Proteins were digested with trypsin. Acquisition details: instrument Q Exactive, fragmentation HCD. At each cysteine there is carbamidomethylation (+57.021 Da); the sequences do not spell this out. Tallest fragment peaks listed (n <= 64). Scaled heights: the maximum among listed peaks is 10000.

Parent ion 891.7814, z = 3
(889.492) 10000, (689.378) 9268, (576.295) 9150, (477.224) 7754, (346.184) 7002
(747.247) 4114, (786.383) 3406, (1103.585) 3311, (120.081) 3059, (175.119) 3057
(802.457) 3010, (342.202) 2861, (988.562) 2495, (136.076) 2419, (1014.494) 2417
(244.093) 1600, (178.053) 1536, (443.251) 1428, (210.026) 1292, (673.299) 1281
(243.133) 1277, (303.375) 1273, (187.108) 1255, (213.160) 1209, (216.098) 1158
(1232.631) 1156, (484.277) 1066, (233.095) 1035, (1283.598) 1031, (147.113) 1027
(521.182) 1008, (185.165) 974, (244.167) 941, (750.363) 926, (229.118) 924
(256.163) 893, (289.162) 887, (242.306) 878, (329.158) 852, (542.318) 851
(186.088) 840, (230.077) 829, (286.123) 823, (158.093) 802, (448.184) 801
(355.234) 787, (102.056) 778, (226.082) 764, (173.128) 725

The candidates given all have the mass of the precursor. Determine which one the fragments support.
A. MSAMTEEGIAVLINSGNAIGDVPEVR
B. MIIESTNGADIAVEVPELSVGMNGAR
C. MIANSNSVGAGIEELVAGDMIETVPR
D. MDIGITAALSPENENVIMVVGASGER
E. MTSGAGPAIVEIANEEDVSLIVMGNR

MTSGAGPAIVEIANEEDVSLIVMGNR, option E.

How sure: 99%
Annotation: 175.119 y1 +R; 289.162 y2 +N; 346.184 y3 +G; 477.224 y4 +M; 576.295 y5 +V; 689.378 y6 +I; 802.457 y7 +L; 889.492 y8 +S; 988.562 y9 +V; 1103.585 y10 +D; 1232.631 y11 +E; 233.095 b2 +MT; 448.184 b5 +SGA; 673.299 b8 +GPA; 786.383 b9 +I; 1014.494 b11 +VE; 158.093 y1-NH3; 329.158 y3-NH3; 185.165 int(IV-CO); 186.088 int(AN); 187.108 int(VS); 213.160 int(IV); 216.098 int(SGA); 226.082 int(NE-H2O); 229.118 int(VE); 243.133 int(EI); 244.093 int(NE); 342.202 int(IVE); 102.056 imm. E